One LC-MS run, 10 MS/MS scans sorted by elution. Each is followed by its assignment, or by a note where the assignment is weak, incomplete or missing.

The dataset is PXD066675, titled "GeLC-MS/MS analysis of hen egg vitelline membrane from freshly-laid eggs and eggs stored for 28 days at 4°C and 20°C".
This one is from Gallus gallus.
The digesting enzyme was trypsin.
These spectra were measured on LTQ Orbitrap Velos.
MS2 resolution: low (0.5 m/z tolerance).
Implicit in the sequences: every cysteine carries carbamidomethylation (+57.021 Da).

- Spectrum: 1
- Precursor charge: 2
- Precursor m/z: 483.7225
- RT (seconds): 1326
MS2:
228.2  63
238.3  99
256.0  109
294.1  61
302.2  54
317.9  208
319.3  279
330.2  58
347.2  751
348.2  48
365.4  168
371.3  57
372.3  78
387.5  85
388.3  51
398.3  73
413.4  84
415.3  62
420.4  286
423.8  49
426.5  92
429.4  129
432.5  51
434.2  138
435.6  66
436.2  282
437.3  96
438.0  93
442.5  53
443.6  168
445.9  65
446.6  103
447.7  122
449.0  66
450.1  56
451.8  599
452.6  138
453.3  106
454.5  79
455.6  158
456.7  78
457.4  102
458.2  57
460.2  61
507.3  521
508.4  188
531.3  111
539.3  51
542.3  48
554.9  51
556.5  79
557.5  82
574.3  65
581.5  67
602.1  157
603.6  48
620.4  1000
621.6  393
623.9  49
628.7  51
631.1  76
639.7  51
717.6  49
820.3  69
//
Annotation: -
Assignment: unassigned

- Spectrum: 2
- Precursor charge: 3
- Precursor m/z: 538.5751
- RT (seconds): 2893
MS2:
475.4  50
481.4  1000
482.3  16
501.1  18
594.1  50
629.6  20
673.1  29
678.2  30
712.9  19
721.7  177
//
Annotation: y10^2+ 594.1 | y11^2+ 629.6 | y12^2+ 673.1 | y13^2+ 721.7 | y13^3+ 481.4
Assignment: GDPSAWSWGAEAHSR, probability 0.90

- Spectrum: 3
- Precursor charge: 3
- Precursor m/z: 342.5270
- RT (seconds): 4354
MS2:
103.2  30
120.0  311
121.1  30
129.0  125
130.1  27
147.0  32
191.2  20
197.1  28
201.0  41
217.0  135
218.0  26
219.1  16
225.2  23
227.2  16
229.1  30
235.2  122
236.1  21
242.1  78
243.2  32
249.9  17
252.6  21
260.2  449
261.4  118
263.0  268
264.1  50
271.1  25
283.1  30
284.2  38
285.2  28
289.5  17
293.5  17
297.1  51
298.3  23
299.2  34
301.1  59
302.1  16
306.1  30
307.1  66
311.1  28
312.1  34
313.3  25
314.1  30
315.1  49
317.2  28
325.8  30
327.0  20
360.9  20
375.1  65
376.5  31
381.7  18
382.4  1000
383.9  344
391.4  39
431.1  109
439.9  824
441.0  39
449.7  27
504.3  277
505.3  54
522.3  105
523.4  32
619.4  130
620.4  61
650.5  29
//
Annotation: y1 147.0 | y2 260.2 | y4 522.3 | y5 650.5 | y6^2+ 382.4 | y7^2+ 439.9 | b2 263.0 | b4 504.3 | b6^2+ 383.9 | y1-H2O 129.0 | a2 235.2 | imm(F) 120.0 | b4 13C 505.3 | y4 13C 523.4
Assignment: FDIKFDIK, probability 0.99

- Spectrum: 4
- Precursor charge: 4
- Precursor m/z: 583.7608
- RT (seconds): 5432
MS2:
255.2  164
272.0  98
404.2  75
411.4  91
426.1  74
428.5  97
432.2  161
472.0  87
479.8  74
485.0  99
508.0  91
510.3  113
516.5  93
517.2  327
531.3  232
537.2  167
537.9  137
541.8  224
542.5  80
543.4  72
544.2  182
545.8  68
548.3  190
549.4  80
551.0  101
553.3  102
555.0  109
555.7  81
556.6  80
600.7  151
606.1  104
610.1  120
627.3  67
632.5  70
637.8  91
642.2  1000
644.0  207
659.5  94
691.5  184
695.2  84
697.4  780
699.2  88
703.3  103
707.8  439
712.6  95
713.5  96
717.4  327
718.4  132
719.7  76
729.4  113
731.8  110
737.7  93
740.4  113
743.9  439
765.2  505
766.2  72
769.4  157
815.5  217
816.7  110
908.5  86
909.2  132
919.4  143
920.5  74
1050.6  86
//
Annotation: y6 627.3 | y8^2+ 411.4 | y10^2+ 541.8 | y12^2+ 642.2 | y12^3+ 428.5 | y14^2+ 765.2 | y15^2+ 815.5 | y15^3+ 544.2 | y16^2+ 908.5 | y16^3+ 606.1 | y17^3+ 644.0 | y18^3+ 697.4 | b3 404.2 | b4 517.2 | b5 703.3 | b7 919.4 | b8 1050.6 | b7 13C 920.5
Assignment: NECIWTDMLSNFGHSGHQAK, probability 0.99

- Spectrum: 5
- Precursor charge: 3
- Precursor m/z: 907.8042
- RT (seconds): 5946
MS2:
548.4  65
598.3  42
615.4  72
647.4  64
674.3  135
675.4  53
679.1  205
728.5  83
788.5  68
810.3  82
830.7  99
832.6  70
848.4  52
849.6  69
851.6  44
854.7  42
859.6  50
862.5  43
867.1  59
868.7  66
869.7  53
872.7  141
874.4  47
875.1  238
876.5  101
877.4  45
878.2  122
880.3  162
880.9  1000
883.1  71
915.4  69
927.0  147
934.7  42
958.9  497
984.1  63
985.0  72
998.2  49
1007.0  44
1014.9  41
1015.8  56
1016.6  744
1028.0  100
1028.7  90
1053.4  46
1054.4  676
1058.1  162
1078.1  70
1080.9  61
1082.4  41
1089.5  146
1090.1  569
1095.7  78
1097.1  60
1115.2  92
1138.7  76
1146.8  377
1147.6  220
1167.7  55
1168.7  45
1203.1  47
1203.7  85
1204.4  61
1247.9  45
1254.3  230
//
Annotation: y10 1095.7 | y13^2+ 679.1 | y14^2+ 728.5 | y15^2+ 810.3 | y18^2+ 958.9 | y20^2+ 1089.5 | y22^2+ 1203.1 | b6-NH3 or b12-H2O^2+ 674.3 | y21^2+ or b21^2+ 1146.8
Assignment: QSTLNFDSPLYVGGM(ox)PVKNNIAALR, probability 0.99

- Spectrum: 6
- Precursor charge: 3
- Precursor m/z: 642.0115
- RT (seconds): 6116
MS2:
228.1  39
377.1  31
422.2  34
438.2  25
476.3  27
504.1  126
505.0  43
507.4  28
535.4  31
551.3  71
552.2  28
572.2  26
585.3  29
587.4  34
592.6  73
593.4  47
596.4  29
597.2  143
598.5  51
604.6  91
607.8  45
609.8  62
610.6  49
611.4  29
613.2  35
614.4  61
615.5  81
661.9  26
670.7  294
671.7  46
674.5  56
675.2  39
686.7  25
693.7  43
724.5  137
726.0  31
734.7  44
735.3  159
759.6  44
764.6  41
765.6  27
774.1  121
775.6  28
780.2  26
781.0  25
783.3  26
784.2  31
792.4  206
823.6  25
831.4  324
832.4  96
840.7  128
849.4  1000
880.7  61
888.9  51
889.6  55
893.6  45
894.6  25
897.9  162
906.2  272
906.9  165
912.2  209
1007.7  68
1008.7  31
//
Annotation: y3 422.2 | y4 535.4 | y8 893.6 | y9^2+ 504.1 | y11^2+ 597.2 | y12^2+ 670.7 | y13^2+ 735.3 | y15^2+ 849.4 | y16^2+ 906.2 | y16^3+ 604.6 | b2 228.1 | b5 585.3 | b16^2+ 889.6 | y8 13C 894.6
Assignment: LNNNEFSVLEATGIFKK, probability 0.99

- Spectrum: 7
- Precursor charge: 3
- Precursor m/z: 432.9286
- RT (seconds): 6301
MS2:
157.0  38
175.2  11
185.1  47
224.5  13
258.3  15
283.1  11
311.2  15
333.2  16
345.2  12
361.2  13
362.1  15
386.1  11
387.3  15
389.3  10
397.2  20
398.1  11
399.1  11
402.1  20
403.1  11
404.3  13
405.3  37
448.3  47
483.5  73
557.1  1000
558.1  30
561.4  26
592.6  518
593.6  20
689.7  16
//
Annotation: y4 448.3 | y5 561.4 | y7^2+ 402.1 | y8^2+ 483.5 | y9^2+ 557.1 | y10^2+ 592.6 | b2 185.1 | a2 157.0
Assignment: LAFYIKLPFGK, probability 0.99

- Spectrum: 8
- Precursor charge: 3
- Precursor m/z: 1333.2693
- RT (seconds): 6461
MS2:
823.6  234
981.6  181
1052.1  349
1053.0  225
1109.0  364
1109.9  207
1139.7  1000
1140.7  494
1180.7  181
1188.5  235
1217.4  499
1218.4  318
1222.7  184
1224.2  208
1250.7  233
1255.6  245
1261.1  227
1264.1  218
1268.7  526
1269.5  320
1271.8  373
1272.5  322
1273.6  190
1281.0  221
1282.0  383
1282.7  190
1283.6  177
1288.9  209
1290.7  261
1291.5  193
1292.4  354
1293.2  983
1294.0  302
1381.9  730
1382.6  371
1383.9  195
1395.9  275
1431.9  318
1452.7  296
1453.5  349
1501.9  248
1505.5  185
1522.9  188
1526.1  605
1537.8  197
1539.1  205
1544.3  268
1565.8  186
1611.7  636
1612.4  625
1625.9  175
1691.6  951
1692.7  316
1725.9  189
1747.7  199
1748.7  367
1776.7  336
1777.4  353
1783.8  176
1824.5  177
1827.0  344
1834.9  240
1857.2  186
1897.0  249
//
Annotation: y7 823.6 | y9 981.6 | y11 1139.7 | y12 1268.7 | y13 1381.9 | y15 1537.8 | y18 1827.0 | y21^2+ 1109.0 | y23^2+ 1217.4 | y28^2+ 1526.1 | y30^2+ 1611.7 | y31^2+ 1691.6 | y33^2+ 1776.7 | y35^3+ 1271.8 | b14 1565.8 | b17 1897.0 | b35-H2O^2+ 1824.5 | y12-H2O or b23-H2O^2+ 1250.7 | y17 or b33^2+ 1725.9 | y11 13C 1140.7 | y12 13C 1269.5
Assignment: GQTCGLCGNFNDIQTDDFKTTSGVIEGTSAAFGNTWK, probability 0.90

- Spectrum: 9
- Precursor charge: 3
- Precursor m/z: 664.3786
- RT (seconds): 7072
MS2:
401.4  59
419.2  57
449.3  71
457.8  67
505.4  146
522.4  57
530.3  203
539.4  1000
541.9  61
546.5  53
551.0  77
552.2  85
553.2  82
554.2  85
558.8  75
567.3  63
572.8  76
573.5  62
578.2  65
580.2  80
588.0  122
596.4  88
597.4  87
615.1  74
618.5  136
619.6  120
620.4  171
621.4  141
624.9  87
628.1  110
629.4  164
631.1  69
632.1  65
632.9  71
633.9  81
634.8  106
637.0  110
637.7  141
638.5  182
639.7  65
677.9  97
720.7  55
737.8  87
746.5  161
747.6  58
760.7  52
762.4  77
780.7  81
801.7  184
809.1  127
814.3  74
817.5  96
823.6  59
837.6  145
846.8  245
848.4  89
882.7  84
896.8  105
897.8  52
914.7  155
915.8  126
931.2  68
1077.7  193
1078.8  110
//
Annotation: y5 505.4 | y6 618.5 | y8 746.5 | y11 1077.7 | y11^2+ 539.4 | y15^2+ 762.4 | y17^2+ 846.8 | b7 638.5 | b8 801.7 | b9 914.7 | b7 13C 639.7 | y8 13C 747.6 | y11 13C 1078.8
Assignment: VSLPAGIYIPSFGALTGSLK, probability 0.90

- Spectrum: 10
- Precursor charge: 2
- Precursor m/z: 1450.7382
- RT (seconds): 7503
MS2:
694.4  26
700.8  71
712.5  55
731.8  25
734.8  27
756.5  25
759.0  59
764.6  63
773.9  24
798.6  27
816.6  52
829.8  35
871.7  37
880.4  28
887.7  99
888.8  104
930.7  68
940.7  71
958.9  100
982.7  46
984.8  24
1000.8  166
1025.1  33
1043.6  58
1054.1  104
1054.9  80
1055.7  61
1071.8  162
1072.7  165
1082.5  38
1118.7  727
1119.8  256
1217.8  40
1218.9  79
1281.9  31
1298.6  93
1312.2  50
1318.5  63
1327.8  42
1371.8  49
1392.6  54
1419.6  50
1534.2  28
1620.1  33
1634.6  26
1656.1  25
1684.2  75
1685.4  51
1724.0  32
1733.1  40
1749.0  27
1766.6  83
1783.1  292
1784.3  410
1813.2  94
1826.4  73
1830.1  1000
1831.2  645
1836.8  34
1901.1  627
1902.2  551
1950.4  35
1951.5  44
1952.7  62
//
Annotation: y6 764.6 | y9 1118.7 | y10 1217.8 | y14 1733.1 | y15 1830.1 | y16 1901.1 | b8 887.7 | b9 1000.8 | b10 1071.8 | b16 1783.1 | y11-H2O 1327.8 | b9-H2O 982.7 | a7 712.5 | a15 1656.1 | y9 13C 1119.8 | y15 13C 1831.2 | y16 13C 1902.2
Assignment: AALLEELFLAPVCQQVPAWM(ox)DDVLR, probability 0.90